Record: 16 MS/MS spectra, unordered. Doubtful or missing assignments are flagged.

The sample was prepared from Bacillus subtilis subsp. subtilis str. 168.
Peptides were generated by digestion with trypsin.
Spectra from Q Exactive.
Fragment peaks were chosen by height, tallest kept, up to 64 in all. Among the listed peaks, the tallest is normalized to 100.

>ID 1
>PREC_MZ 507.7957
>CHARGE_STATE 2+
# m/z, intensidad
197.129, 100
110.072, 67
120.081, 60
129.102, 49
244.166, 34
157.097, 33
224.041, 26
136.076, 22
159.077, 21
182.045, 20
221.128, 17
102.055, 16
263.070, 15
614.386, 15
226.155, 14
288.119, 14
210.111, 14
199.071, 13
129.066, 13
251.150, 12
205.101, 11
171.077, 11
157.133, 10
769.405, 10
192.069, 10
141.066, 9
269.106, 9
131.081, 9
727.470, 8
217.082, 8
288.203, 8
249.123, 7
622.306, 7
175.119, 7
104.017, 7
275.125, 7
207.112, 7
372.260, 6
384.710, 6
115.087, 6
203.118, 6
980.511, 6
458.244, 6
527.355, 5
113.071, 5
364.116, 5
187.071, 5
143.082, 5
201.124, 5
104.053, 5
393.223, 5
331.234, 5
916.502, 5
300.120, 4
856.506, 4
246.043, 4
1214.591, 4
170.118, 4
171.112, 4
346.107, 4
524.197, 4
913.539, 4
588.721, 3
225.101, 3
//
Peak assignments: {"imm E": 102.055, "y1-H2O": 129.102, "a2": 131.081, "b2-H2O": 141.066, "b2": 159.077, "b3": 288.119, "y3": 331.234, "y5": 527.355, "y6": 614.386, "y7": 727.470, "y8": 856.506, "y9": 913.539}
Rank 1: TGEISPVALK
Confidence: 90%
Other possibilities: none found
PTMs: none | Calculated monoisotopic mass: 1013.5757 Da | Share of listed intensity explained: 19% | Precursor neutral mass: 1013.577 Da

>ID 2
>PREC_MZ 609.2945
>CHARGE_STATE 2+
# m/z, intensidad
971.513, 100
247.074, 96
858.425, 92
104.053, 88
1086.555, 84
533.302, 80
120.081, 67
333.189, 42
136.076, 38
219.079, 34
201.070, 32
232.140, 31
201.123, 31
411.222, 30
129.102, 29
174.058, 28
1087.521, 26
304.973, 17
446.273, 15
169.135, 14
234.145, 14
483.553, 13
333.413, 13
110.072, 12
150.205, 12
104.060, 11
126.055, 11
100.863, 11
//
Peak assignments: {"imm M": 104.053, "internal IS": 201.123, "a2": 219.079, "y2": 232.140, "b2": 247.074, "y3": 333.189, "y4": 446.273, "y5": 533.302, "y8": 858.425, "y9": 971.513, "y10": 1086.555}
Rank 1: MDIN(-nh3)DISITGR
Confidence: 70%
Other possibilities: none found
Precursor neutral mass: 1216.574 Da

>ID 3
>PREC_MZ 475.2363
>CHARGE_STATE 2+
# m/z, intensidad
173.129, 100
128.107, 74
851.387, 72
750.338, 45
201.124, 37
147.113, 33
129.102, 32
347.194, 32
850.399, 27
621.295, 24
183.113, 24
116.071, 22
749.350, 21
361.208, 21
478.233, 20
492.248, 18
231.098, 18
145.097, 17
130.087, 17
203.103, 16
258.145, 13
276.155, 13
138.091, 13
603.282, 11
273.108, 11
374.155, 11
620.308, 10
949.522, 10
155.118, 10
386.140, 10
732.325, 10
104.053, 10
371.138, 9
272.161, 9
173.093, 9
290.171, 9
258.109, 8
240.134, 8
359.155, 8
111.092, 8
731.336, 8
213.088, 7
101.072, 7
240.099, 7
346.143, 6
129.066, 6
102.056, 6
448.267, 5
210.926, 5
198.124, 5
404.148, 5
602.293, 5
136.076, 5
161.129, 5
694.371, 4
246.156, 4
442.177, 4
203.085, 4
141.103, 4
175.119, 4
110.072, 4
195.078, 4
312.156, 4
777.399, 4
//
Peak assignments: {"imm Q": 101.072, "imm E": 102.056, "imm M": 104.053, "y1-H2O": 129.102, "y1-NH3": 130.087, "y1": 147.113, "a2": 173.129, "b2-H2O": 183.113, "b2": 201.124, "y2-H2O": 272.161, "y2": 290.171, "b3-H2O": 312.156, "internal MAE(me)": 346.143, "internal TEQ": 359.155, "y3": 361.208, "y4": 492.248, "y5-H2O": 602.293, "y5-NH3": 603.282, "y5": 620.308, "y6-H2O": 731.336, "y6-NH3": 732.325, "y6": 749.350, "y7": 850.399}
Rank 1: VTEQMAE(me)K
Confidence: 85%
Other possibilities: none found
PTMs: methylation on E7 | Calculated monoisotopic mass: 948.4586 Da | Share of listed intensity explained: 44% | Precursor neutral mass: 948.458 Da

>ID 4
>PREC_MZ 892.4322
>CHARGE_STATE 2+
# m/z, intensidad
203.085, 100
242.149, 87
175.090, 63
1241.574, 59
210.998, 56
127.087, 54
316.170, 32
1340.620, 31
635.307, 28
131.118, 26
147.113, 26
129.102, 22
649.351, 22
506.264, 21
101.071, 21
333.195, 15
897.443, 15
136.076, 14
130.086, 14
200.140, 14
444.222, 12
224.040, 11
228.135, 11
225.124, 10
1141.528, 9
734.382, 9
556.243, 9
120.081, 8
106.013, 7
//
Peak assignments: {"imm Q": 101.071, "y1-H2O": 129.102, "y1-NH3": 130.086, "imm Y": 136.076, "y1": 147.113, "a2": 175.090, "internal QV-CO": 200.140, "b2": 203.085, "internal QV": 228.135, "internal LQ": 242.149, "b3": 316.170, "y4": 506.264, "y5": 635.307, "y6": 734.382, "y7": 897.443, "y10": 1241.574}
Rank 1: AMLQVTNEYVELMDK
Confidence: 99%
Other possibilities: none found
PTMs: none | Calculated monoisotopic mass: 1782.8532 Da | Share of listed intensity explained: 67% | Precursor neutral mass: 1782.850 Da

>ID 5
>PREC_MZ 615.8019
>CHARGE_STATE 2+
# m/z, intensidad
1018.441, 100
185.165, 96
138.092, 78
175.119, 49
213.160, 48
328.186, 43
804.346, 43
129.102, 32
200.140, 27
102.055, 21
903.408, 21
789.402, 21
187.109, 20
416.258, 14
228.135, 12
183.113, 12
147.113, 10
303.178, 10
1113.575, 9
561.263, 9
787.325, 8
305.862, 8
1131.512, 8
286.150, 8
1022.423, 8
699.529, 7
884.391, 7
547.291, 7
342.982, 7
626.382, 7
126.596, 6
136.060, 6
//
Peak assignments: {"imm E": 102.055, "y1": 175.119, "a2": 185.165, "b2": 213.160, "y2-H2O": 286.150, "b3": 328.186, "y4": 561.263, "y6-NH3": 787.325, "y6": 804.346, "y7": 903.408, "y8": 1018.441, "y9": 1131.512}
Rank 1: VLDVNENE(me)ER
Confidence: 55%
Other possibilities: VLDVNENEE(me)R 30%
Precursor neutral mass: 1229.589 Da

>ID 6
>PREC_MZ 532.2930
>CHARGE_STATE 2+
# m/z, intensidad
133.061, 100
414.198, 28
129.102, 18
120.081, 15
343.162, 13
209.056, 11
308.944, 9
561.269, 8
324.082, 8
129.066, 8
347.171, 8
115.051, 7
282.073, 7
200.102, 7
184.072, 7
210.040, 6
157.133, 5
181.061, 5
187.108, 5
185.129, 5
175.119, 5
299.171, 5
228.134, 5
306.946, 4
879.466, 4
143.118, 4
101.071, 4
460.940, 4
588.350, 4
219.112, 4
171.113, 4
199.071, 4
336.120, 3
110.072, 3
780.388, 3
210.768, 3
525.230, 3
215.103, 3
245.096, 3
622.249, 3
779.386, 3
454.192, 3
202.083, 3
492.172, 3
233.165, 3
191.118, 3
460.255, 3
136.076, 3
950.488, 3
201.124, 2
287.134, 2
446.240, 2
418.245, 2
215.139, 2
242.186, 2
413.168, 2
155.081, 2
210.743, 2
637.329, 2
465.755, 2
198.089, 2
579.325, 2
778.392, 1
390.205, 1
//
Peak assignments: {"imm F": 120.081, "a2": 157.133, "y1": 175.119, "b2": 185.129, "y5": 637.329, "y6": 780.388, "y7": 879.466, "y8": 950.488}
Rank 1: IAVE(me)SEFVR
Confidence: 35%
Other possibilities: none found
Precursor neutral mass: 1062.571 Da

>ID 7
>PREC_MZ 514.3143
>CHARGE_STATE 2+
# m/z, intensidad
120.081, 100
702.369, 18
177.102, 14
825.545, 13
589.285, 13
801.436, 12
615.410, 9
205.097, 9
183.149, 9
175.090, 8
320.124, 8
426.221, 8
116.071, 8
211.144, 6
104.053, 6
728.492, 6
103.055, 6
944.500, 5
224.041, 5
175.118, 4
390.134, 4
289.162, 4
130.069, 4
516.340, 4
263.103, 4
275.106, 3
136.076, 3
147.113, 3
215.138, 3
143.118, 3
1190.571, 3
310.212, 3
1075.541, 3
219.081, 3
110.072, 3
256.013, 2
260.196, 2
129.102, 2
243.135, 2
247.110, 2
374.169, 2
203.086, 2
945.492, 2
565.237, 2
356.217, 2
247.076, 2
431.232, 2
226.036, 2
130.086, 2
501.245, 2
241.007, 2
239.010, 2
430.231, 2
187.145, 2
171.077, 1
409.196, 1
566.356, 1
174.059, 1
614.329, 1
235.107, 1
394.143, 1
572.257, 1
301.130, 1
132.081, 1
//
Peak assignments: {"imm M": 104.053, "y1-H2O": 129.102, "y1-NH3": 130.086, "y1": 147.113, "a2": 175.090, "b2": 203.086, "y2": 260.196, "y4": 516.340, "y5": 615.410, "y6": 728.492, "y7": 825.545}
Rank 1: MAPLVLE(me)LK
Confidence: 75%
Other possibilities: none found
Precursor neutral mass: 1026.614 Da

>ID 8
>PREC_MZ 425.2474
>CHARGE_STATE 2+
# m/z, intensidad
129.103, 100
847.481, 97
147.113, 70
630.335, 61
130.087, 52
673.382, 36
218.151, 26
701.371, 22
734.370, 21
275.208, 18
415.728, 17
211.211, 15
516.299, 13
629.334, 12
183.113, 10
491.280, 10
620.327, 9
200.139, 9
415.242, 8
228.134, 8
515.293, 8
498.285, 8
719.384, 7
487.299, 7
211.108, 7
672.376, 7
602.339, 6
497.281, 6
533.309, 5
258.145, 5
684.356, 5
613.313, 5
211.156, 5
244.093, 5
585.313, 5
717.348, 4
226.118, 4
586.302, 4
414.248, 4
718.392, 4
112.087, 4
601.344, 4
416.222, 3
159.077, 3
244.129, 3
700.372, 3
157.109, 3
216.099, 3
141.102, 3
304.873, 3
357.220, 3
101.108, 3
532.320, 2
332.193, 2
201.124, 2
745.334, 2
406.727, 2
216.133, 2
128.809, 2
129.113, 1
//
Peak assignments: {"imm K": 101.108, "imm R-NH3": 112.087, "y1-H2O": 129.103, "a1": 129.113, "y1-NH3": 130.087, "y1": 147.113, "y2-H2O": 200.139, "y2-NH3": 201.124, "y2": 218.151, "internal VTG": 258.145, "y3": 332.193, "b3": 357.220, "b4": 414.248, "a5": 487.299, "b5-H2O": 497.281, "b5": 515.293, "b5 M+1": 516.299, "a6": 601.344, "b6": 629.334, "b6 M+1": 630.335, "y7-H2O": 672.376, "y7-H2O M+1": 673.382, "b7": 700.372, "b7 M+1": 701.371}
Rank 1: RVTGTNAK picked at isotope +3
Confidence: 99%
Other possibilities: none found
PTMs: none | Calculated monoisotopic mass: 845.4719 Da | Share of listed intensity explained: 59% | Precursor neutral mass: 848.480 Da (M+3 peak)

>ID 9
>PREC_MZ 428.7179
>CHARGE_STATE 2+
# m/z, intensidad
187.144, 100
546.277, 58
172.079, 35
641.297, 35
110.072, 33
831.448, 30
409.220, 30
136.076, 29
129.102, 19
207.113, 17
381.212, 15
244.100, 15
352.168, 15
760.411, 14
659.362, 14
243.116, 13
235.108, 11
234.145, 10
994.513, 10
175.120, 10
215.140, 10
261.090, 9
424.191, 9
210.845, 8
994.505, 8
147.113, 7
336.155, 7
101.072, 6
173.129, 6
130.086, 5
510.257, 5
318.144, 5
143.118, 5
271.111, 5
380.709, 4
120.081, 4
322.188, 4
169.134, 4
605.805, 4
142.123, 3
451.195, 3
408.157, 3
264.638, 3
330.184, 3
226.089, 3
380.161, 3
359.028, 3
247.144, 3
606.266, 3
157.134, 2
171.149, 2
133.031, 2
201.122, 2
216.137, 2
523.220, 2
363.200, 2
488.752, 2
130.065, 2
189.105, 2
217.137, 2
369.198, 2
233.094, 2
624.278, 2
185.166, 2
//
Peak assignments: {"imm F": 120.081, "y1-H2O": 129.102, "y1-NH3": 130.086, "y1": 147.113, "a2": 187.144, "b2": 215.140, "y2-H2O": 216.137, "y2": 234.145, "y3-H2O": 363.200, "y3": 381.212, "internal MEF": 408.157, "y4": 510.257, "y5": 641.297}
Rank 1: TIMEFSK picked at isotope +1
Confidence: 99%
Other possibilities: none found
PTMs: none | Calculated monoisotopic mass: 854.4208 Da | Share of listed intensity explained: 32% | Precursor neutral mass: 855.421 Da (M+1 peak)

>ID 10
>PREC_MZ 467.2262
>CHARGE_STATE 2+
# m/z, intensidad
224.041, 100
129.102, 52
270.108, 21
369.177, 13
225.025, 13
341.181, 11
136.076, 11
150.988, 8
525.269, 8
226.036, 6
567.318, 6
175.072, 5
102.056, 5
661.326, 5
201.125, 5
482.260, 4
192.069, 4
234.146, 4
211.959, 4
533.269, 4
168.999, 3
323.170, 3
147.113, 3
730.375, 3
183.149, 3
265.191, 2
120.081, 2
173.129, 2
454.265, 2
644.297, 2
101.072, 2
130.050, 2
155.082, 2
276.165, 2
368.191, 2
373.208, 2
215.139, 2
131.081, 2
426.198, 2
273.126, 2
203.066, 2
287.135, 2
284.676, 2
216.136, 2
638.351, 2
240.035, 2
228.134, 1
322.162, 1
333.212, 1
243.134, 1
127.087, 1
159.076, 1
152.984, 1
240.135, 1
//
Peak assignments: {"imm F": 120.081, "y1-H2O": 129.102, "imm Y": 136.076, "y1": 147.113, "a2": 175.072, "b2": 203.066, "y2-H2O": 216.136, "y2": 234.146, "y3": 333.212, "y5": 567.318, "y6": 730.375}
Rank 1: DSYSFVSK picked at isotope +1
Confidence: 65%
Other possibilities: none found
Precursor neutral mass: 932.438 Da (M+1 peak)

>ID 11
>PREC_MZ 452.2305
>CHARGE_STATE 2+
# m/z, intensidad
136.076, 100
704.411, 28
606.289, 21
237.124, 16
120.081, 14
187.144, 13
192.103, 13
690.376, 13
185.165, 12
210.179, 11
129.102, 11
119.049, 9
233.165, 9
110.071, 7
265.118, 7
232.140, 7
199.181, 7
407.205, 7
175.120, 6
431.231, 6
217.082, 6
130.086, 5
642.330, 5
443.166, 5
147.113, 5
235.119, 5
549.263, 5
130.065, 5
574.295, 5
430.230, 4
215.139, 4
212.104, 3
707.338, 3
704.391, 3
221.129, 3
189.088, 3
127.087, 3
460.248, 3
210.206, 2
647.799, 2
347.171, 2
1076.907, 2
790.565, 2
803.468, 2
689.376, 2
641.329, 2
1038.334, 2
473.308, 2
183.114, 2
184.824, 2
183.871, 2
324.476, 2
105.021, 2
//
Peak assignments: {"y1": 175.120, "a2": 189.088, "b2": 217.082, "y2": 232.140, "y3": 347.171, "y4": 460.248, "y5": 574.295}
Rank 1: TDLNIDGR
Confidence: 90%
Other possibilities: none found
PTMs: none | Calculated monoisotopic mass: 902.4458 Da | Share of listed intensity explained: 7% | Precursor neutral mass: 902.446 Da

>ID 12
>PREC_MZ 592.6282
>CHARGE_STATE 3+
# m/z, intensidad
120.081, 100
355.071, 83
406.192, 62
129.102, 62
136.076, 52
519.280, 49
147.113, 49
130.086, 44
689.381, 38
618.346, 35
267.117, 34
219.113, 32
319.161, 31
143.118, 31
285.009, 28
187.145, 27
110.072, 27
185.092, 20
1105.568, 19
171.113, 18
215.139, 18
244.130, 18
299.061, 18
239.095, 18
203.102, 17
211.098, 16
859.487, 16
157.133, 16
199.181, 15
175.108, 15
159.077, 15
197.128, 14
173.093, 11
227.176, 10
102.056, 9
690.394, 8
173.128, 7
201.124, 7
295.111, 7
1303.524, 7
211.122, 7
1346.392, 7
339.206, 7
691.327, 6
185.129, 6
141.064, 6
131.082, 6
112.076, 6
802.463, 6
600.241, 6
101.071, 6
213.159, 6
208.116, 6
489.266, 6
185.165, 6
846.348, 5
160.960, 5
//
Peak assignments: {"imm F": 120.081, "y1-H2O": 129.102, "y1-NH3": 130.086, "internal TG-CO": 131.082, "imm Y": 136.076, "internal TG-H2O": 141.064, "internal GL-CO": 143.118, "y1": 147.113, "internal LA-CO": 157.133, "internal TG": 159.077, "internal GL": 171.113, "internal IS-CO": 173.128, "internal LA": 185.129, "internal VI-CO": 185.165, "internal IS": 201.124, "internal VI": 213.159, "y2-H2O": 244.130, "a2": 267.117, "b2": 295.111, "y3": 319.161, "y4": 406.192, "y5": 519.280, "b5": 600.241, "y6": 618.346, "y7": 689.381, "y8": 802.463, "y9": 859.487}
Rank 1: YMTGFTGSAGLAVISGDK picked at isotope +1
Confidence: 99%
Other possibilities: none found
PTMs: none | Calculated monoisotopic mass: 1773.8607 Da | Share of listed intensity explained: 61% | Precursor neutral mass: 1774.863 Da (M+1 peak)

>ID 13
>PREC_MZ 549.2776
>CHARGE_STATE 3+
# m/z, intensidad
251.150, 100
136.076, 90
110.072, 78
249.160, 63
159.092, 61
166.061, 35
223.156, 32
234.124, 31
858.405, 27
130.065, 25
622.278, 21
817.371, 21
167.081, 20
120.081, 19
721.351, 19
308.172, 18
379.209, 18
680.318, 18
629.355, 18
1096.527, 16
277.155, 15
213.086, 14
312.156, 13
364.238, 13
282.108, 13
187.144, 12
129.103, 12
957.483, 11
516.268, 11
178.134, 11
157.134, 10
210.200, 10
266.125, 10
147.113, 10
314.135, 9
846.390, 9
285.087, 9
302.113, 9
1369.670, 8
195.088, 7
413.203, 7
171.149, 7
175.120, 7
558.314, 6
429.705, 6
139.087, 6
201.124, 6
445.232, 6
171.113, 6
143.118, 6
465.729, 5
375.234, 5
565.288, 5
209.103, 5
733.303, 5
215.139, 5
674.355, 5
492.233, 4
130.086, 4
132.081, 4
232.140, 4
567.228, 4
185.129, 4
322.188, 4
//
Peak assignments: {"imm H": 110.072, "imm Y": 136.076, "y1": 175.120, "y2": 232.140, "a2": 249.160, "b2": 277.155, "internal PDV": 312.156, "internal TPD": 314.135, "internal TPDV": 413.203, "y7++": 429.705, "y5": 622.278, "y6": 721.351, "y7": 858.405, "y8": 957.483, "y12": 1369.670}
Rank 1: YITPDVVHVMMQGR
Confidence: 90%
Other possibilities: none found
PTMs: none | Calculated monoisotopic mass: 1644.8116 Da | Share of listed intensity explained: 35% | Precursor neutral mass: 1644.811 Da

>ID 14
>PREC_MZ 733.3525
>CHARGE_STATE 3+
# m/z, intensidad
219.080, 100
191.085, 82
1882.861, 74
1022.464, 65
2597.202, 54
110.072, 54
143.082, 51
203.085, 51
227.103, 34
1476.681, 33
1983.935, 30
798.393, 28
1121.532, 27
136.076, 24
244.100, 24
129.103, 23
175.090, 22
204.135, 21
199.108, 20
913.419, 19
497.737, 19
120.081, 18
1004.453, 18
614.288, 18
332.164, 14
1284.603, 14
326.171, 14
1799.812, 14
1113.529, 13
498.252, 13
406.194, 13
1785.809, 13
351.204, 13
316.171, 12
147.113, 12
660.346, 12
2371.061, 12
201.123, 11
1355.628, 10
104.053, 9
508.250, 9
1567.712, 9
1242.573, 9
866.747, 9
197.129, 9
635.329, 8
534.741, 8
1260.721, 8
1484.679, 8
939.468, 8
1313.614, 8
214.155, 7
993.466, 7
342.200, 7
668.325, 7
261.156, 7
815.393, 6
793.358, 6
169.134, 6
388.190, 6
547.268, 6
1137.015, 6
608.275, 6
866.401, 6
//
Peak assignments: {"imm M": 104.053, "imm H": 110.072, "imm F": 120.081, "y1-H2O": 129.103, "imm Y": 136.076, "y1": 147.113, "a2": 175.090, "b2": 203.085, "y2": 204.135, "b3": 316.171, "y4": 406.194, "y6": 668.325, "y7": 815.393, "y14": 1785.809, "y15": 1882.861}
Rank 1: MALPPC[+71.0371]HC[+71.0371]LFQFYVSDGK
Confidence: 70%
Other possibilities: none found
Precursor neutral mass: 2197.036 Da

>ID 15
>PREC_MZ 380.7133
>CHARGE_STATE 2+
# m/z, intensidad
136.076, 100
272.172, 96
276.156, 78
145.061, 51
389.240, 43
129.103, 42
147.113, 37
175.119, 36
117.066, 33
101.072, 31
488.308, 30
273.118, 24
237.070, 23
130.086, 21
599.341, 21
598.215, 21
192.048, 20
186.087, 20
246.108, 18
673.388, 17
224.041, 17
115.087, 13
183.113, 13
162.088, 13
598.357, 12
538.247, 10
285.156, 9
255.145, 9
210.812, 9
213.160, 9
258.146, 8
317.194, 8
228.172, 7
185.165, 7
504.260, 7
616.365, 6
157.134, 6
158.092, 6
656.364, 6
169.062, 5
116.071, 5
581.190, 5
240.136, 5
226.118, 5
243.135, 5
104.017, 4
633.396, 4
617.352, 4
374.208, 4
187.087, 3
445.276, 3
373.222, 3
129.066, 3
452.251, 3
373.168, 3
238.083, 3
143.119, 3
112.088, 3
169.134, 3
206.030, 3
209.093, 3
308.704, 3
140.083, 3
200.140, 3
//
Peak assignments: -
Rank 1: none found
Precursor neutral mass: 759.412 Da

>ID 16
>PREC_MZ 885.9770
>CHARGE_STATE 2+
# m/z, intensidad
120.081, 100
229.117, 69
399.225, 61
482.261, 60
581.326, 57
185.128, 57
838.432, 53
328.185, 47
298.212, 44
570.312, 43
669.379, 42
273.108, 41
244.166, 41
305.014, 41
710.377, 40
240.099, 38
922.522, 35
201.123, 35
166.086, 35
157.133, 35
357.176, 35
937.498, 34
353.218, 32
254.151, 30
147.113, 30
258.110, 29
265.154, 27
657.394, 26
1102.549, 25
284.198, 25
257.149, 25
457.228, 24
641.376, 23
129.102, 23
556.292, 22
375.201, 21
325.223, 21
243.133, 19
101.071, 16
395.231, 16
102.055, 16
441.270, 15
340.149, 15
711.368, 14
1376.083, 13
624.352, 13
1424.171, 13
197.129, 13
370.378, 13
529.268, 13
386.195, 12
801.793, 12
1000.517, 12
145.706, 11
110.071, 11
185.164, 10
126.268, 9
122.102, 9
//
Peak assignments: {"imm Q": 101.071, "imm E": 102.055, "imm F": 120.081, "a2": 157.133, "y1": 166.086, "b2": 185.128, "internal VPG": 254.151, "y2": 265.154, "b3": 298.212, "internal VVE": 328.185, "internal VPGV": 353.218, "internal VEQ": 357.176, "y3-H2O": 375.201, "internal LE(me)E": 386.195, "b4": 441.270, "internal VEVE": 457.228, "internal PGVVE": 482.261, "b5": 570.312, "internal PGVVEV": 581.326, "b6": 669.379, "b9": 922.522}
Rank 1: ALLE(me)EVPGVVEVEQVF
Confidence: 85%
Other possibilities: none found
PTMs: methylation on E4 | Calculated monoisotopic mass: 1769.9451 Da | Share of listed intensity explained: 46% | Precursor neutral mass: 1769.939 Da